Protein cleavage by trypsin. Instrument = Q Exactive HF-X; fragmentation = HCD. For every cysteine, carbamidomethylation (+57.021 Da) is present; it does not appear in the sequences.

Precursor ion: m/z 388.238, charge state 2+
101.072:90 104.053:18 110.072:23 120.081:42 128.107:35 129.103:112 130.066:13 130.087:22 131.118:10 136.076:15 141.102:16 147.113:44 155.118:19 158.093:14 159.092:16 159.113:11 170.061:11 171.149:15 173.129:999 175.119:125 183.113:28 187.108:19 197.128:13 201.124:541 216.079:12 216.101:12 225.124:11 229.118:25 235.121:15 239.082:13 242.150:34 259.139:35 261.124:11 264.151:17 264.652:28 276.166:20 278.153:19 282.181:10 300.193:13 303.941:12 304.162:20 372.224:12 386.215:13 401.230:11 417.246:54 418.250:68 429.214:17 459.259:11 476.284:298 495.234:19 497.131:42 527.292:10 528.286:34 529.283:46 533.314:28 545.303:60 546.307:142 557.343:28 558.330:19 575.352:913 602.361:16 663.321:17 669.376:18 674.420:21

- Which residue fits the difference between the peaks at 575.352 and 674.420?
  Difference 99.068, in line with valine (V) (residue mass 99.068).

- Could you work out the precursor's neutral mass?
  With 1.00728 as the proton mass, (m/z − 1.00728) × 2 = 774.461 Da.

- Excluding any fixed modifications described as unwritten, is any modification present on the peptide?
  None to report.

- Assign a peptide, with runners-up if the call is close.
  TVVSLTR (0.95)

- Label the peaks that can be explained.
  a2 at 173.129 | y5 at 575.352 | b2 at 201.124 | y4 at 476.284 | y1 at 175.119 | y2-NH3 at 259.139 | y5-H2O at 557.343 | b2-H2O at 183.113 | y6 at 674.420 | y2 at 276.166 | int(VS) at 187.108 | y5-NH3 at 558.330 | y1-NH3 at 158.093 | b3 at 300.193 | y3-NH3 at 372.224 | int(VS-CO) at 159.113 | y4-NH3 at 459.259 | b3-H2O at 282.181

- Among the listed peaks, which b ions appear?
  b2 and b3.

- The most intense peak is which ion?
  m/z 173.129 is identified as a2, representing the first 2 residues (TV), charge 1+, minus CO.

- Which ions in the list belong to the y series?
  y1, y2, y4, y5 and y6.

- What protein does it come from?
  ATP-binding cassette sub-family B member 5 (Abcb5, B5X0E4), residues 887 to 893 (not unique: other genes encoding it, 1).